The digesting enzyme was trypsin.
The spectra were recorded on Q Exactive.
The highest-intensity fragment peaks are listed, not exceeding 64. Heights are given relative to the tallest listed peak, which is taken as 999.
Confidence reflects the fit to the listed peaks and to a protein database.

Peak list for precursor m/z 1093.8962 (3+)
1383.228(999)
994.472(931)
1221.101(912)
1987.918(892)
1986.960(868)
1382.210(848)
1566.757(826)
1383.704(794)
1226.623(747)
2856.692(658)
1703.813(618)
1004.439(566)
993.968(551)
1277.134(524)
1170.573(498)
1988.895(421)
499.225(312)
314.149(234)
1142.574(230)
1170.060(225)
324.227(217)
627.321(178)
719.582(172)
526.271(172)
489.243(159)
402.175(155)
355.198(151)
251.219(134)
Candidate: GGAPSFPILTGPVVPADHPENPFGQAVTFFGR, very likely
Mods: none | Monoisotopic mass: 3278.6513 Da | Matched intensity: 44% | Cleavages seen: 9 of 31 | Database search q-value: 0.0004 | Measured neutral mass: 3278.667 Da
Fragment ions:
int. PIL: 324.227
b6-H2O: 499.225
y4: 526.271
y5: 627.321
y18++: 993.968
y18++ isotope: 994.472
y22++: 1170.060
y11: 1226.623
y24++: 1277.134
y26++: 1382.210
y14: 1566.757
y15: 1703.813